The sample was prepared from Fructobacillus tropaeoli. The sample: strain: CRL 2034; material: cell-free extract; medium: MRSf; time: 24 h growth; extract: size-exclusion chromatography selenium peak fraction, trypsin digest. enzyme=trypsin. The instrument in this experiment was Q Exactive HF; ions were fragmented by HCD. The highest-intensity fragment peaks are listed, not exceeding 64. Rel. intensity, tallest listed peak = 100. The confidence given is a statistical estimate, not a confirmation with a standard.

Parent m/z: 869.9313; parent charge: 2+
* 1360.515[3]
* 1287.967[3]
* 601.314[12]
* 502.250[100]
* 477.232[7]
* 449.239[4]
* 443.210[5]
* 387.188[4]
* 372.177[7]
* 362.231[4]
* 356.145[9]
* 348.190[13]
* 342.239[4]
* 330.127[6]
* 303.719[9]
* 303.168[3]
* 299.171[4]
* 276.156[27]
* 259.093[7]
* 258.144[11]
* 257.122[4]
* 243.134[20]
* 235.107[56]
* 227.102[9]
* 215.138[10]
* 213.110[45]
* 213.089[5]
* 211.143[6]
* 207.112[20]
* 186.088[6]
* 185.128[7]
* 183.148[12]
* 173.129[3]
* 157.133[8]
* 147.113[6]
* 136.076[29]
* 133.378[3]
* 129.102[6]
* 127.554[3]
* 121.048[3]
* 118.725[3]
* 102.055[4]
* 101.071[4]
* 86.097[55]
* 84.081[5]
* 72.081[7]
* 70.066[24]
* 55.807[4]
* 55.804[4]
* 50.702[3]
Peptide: YALEEAGQLYVPEEK
Chance of being right: 0.99
Modified residues: none
Mass error: +1.1 ppm
Matched intensity: 80%
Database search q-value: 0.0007
From protein: 2,3-bisphosphoglycerate-dependent phosphoglycerate mutase (gpmA, A0A3F3HHC1)
Residues: 67-81
Specificity: one end was not made by the enzyme
Interpreted peaks:
147.113	y1
276.156	y2
502.250	y4
601.314	y5
235.107	b2
348.190	b3
477.232	b4
129.102	y1-H2O
258.144	y2-H2O
387.188	y3-H2O
207.112	a2
449.239	a4
157.133	internal AL-CO
185.128	internal AL
186.088	internal GQ
215.138	internal LE-CO
227.102	internal PE
243.134	internal LE
257.122	internal AGQ
259.093	internal EE
299.171	internal GQL
330.127	internal EEA
356.145	internal PEE
372.177	internal LEE
443.210	internal ALEE
70.066	immonium P
72.081	immonium V
84.081	immonium K-NH3
86.097	immonium L/I
101.071	immonium Q
102.055	immonium E
136.076	immonium Y